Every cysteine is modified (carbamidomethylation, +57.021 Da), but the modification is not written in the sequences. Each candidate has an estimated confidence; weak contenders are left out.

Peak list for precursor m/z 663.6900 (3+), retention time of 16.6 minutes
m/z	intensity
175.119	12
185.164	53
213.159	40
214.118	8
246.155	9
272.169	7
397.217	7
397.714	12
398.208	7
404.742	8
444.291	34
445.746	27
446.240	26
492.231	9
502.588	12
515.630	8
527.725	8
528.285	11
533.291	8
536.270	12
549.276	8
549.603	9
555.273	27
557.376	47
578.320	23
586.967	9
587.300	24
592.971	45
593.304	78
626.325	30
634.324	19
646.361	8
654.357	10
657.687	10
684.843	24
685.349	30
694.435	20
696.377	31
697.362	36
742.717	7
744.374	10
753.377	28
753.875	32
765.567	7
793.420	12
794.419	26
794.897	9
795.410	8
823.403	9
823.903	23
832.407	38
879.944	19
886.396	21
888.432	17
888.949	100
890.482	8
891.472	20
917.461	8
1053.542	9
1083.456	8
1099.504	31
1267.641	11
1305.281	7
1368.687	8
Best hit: LVLGTHTSDEQNHLVVAR (prob. 99%)
PTMs: none
Calculated monoisotopic mass: 1988.0439 Da
Precursor mass error: +2.1 ppm
Intensity explained: 59%
Cleavages seen: 12 of 17
Taxon: Homo sapiens
Fragment annotation:
175.119	12	y1+
185.164	53	a2+
213.159	40	b2+
214.118	8	n/a
246.155	9	y2+
272.169	7	n/a
397.217	7	n/a
397.714	12	n/a
398.208	7	n/a
404.742	8	y7++
444.291	34	y4+
445.746	27	n/a
446.240	26	n/a
492.231	9	n/a
502.588	12	n/a
515.630	8	n/a
527.725	8	n/a
528.285	11	n/a
533.291	8	y9++
536.270	12	n/a
549.276	8	n/a
549.603	9	n/a
555.273	27	y15+++
557.376	47	y5+
578.320	23	n/a
586.967	9	n/a
587.300	24	n/a
592.971	45	y16+++
593.304	78	y16+++ M+1
626.325	30	n/a
634.324	19	y11++
646.361	8	n/a
654.357	10	n/a
657.687	10	p-H2O+++
684.843	24	y12++
685.349	30	y12++ M+1
694.435	20	y6+
696.377	31	n/a
697.362	36	n/a
742.717	7	n/a
744.374	10	y13-H2O++
753.377	28	y13++
753.875	32	y13++ M+1
765.567	7	n/a
793.420	12	n/a
794.419	26	n/a
794.897	9	y14-H2O++
795.410	8	n/a
823.403	9	y15-H2O++
823.903	23	y15-NH3++
832.407	38	y15++
879.944	19	y16-H2O++
886.396	21	n/a
888.432	17	n/a
888.949	100	y16++
890.482	8	n/a
891.472	20	n/a
917.461	8	n/a
1053.542	9	n/a
1083.456	8	n/a
1099.504	31	n/a
1267.641	11	y11+
1305.281	7	n/a
1368.687	8	y12+

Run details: The sample was taken from Homo sapiens. Experimental condition: run type: fraction series; strain: HEK293; material: cells; fraction: 15. Fragment ions were generated by HCD.